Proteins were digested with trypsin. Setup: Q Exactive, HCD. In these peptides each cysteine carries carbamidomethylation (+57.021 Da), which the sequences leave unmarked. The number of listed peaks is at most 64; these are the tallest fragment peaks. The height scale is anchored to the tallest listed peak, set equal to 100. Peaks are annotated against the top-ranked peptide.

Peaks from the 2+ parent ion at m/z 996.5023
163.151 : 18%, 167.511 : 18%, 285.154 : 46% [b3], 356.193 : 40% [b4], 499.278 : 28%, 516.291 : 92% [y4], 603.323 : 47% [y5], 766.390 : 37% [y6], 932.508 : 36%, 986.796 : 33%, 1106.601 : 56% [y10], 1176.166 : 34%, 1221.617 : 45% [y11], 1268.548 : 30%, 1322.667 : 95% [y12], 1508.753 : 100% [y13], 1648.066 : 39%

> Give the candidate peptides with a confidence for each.
GLNAQWTDGGLLYSPPFR - very strong

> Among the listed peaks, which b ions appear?
b3 and b4.